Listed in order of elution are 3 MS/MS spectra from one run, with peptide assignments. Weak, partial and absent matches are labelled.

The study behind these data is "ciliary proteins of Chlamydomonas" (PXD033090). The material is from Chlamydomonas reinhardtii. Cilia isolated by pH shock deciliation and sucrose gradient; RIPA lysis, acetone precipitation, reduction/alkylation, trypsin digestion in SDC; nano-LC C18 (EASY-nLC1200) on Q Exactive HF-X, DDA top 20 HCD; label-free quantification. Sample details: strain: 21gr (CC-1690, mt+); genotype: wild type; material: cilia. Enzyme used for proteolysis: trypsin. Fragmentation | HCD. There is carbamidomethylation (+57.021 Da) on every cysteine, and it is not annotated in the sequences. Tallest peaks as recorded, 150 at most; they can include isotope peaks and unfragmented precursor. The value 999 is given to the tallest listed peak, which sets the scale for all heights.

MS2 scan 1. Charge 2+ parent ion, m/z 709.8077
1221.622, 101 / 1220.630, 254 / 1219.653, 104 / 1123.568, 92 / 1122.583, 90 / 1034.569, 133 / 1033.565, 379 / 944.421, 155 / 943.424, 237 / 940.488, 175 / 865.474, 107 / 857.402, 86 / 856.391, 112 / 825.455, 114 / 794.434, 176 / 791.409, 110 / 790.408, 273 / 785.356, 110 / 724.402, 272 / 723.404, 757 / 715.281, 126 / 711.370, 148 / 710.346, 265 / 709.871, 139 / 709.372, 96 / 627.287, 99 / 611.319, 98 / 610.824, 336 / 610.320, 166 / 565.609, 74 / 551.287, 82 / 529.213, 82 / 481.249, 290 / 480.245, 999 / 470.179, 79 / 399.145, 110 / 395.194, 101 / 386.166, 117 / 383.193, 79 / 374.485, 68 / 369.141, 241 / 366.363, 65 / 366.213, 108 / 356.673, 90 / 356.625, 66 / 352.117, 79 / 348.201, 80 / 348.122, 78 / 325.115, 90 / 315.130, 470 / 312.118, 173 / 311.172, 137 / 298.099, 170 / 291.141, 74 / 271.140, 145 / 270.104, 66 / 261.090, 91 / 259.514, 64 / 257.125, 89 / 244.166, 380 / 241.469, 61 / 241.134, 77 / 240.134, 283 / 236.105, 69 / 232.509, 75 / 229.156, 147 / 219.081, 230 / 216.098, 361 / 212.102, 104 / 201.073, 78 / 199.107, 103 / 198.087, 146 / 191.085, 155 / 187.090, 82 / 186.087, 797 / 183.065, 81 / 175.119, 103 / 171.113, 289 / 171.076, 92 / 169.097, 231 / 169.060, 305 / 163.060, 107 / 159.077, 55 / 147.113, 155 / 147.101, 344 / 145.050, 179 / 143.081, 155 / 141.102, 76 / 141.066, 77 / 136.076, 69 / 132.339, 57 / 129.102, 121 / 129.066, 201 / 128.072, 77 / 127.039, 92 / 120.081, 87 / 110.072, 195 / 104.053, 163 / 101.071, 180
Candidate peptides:
  GASMESASATCHPL (0.90)
Cleavages seen: 8 of 13
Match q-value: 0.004
Protein match: Flagellar associated protein (CHLRE_14g614850v5, A0A2K3CXH6)
Taxon: Chlamydomonas reinhardtii
Precursor neutral mass: 1417.601 Da
Fragment matches: b3 = 216.098 | y9 = 943.424 | b2 = 129.066 | imm(H) = 110.072 | a2 = 101.071 | imm(M) = 104.053 | y9 iso1 = 944.421 | y2 = 229.156 | b3-18 = 198.087 | y8 = 856.391 | y7 = 785.356 | y3 = 366.213 | y5 = 627.287 | y8 iso1 = 857.402 | y3-18 = 348.201

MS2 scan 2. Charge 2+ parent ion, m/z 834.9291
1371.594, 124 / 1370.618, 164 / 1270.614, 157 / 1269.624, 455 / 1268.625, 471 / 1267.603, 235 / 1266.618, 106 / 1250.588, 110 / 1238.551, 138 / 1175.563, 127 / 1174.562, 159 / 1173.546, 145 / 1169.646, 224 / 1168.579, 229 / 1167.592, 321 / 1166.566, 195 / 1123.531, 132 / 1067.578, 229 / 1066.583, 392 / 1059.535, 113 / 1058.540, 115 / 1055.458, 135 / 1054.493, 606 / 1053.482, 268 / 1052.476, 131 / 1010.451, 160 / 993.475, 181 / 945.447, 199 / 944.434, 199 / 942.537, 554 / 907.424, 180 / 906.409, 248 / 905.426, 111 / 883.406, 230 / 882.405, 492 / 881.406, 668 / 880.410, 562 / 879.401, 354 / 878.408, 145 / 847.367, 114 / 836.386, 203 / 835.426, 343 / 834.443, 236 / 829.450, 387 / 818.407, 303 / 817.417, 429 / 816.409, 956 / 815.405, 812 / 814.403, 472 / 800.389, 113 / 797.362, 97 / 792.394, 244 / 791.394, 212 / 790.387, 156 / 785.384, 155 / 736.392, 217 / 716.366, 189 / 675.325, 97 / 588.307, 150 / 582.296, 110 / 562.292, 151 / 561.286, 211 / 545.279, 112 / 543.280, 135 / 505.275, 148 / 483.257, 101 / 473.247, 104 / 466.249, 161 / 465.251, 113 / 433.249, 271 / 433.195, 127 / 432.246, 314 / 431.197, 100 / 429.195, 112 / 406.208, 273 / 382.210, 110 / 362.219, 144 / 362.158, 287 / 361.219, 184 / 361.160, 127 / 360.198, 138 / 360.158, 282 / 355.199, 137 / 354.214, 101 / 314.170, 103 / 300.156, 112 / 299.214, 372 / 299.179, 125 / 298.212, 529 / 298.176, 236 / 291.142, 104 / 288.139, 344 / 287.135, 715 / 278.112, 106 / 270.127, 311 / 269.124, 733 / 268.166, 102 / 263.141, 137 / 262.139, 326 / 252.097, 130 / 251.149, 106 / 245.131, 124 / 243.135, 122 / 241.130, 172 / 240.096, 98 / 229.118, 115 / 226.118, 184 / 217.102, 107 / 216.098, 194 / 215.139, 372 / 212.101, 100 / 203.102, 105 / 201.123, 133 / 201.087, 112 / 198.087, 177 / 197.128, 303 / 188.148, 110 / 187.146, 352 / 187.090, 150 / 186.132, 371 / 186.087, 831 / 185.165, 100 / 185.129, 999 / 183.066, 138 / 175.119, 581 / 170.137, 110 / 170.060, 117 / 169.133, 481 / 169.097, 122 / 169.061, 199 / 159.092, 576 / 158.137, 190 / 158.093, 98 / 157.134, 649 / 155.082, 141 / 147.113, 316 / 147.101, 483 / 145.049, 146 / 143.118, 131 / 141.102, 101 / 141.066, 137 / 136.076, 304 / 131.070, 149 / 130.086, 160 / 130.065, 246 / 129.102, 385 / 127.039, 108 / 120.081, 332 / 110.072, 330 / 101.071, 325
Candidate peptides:
  ANTLTLFDTQEGIDK isolated at M+3 (0.80)
  ANTLTLFDTQ[+0.9840]EGIDK isolated at M+2 (0.15)
A deamidated peptide is hard to tell from a heavier isotope of the unmodified one.
Protein match: Membrane protein (CHLRE_03g162800v5, Q39583)
Taxon: Chlamydomonas reinhardtii
Precursor neutral mass: 1667.844 Da (M+3 peak)
Fragment matches for the leading candidate: b2 = 186.087 | b3-18 = 269.124 | b3 = 287.135 | y9 iso2 = 1054.493 | y1-18 = 129.102 | imm(F) = 120.081 | y2 = 262.139 | imm(Q) = 101.071 | y1 = 147.113 | y4 = 432.246 | b3-18 iso1 = 270.127 | y9 iso1 = 1053.482 | y7 iso2 = 792.394 | y7 iso1 = 791.394 | y5 = 561.286 | b2-17 = 169.061 | y1-17 = 130.086 | y7 = 790.387 | y5 iso1 = 562.292 | b2 iso1 = 187.090 | y2 iso1 = 263.141 | y5-18 = 543.280 | y9 = 1052.476 | y8 = 905.426 | b4-18 = 382.210 | y11 = 1266.618 | b5-18 = 483.257 | a2 = 158.093

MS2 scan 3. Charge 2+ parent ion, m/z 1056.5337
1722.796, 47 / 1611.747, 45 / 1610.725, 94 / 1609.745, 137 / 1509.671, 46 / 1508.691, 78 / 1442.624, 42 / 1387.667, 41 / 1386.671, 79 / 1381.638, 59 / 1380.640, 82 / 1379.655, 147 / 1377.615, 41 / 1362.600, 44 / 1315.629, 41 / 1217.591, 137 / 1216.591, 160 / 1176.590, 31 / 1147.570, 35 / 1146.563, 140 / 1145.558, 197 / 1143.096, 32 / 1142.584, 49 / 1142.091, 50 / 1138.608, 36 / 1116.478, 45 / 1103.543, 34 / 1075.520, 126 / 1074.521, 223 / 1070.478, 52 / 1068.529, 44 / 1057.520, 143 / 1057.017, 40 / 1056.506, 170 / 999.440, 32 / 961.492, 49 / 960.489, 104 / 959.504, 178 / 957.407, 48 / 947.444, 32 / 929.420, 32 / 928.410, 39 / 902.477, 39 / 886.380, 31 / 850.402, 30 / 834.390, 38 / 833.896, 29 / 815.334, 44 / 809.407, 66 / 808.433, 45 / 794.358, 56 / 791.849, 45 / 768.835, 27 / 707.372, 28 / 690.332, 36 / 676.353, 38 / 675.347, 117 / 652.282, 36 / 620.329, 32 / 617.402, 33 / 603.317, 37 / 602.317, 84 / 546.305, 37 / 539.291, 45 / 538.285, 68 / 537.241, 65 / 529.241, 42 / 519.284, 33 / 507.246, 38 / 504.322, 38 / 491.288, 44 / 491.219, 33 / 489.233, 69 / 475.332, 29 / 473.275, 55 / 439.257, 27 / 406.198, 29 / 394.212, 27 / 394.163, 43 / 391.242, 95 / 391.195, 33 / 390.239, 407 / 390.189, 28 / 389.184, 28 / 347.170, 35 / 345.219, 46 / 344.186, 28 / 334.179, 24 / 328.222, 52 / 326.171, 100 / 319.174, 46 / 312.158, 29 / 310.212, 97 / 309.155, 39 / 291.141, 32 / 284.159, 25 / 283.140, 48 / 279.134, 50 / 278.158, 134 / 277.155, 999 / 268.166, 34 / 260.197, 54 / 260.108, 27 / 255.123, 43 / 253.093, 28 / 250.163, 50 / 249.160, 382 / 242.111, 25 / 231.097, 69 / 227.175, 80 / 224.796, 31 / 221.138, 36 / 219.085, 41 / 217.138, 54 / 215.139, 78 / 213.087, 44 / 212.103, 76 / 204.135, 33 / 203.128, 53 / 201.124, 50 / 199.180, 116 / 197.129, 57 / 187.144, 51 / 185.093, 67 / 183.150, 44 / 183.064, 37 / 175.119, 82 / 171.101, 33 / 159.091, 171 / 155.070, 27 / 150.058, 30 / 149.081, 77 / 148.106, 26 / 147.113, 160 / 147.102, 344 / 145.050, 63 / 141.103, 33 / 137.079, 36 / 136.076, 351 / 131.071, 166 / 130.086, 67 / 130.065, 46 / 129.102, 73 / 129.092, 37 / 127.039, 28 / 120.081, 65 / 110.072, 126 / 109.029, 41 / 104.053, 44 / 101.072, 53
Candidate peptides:
  LYIITEYAAN[+0.9840]GNLHDYIK (0.98)
Cleavages seen: 14 of 17
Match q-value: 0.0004
Protein match: non-specific serine/threonine protein kinase (CHLRE_05g232750v5, Q6UPR2)
Taxon: Chlamydomonas reinhardtii
Precursor neutral mass: 2111.053 Da
Fragment matches: b2 = 277.155 | b3 = 390.239 | a2 = 249.160 | imm(Y) = 136.076 | y9 = 1074.521 | y10 = 1145.558 | y8 = 959.504 | y1 = 147.113 | y11 = 1216.591 | y12 = 1379.655 | y10 iso1 = 1146.563 | y11 iso1 = 1217.591 | y14 = 1609.745 | b2 iso1 = 278.158 | imm(H) = 110.072 | y9 iso1 = 1075.520 | y5 = 675.347 | internal-II-28 = 199.180 | internal-IIT-18 = 310.212 | b3 iso1 = 391.242 | internal-II = 227.175 | y13 = 1508.691 | internal-IT = 215.139 | y1-18 = 129.102 | internal-TE = 231.097 | y4 = 538.285 | y1-17 = 130.086 | internal-IT-18 = 197.129 | y2 = 260.197 | internal-IIT = 328.222 | internal-IT-28 = 187.144 | a2 iso1 = 250.163 | y4 iso1 = 539.291 | internal-TE-18 = 213.087 | internal-YIIT = 491.288 | internal-TEY = 394.163 | internal-LHDY = 529.241 | y7 = 902.477 | internal-ITEY = 507.246 | y5 iso1 = 676.353 | imm(Y) iso1 = 137.079 | y12^2 = 690.332 | y10 iso2 = 1147.570 | internal-HD = 253.093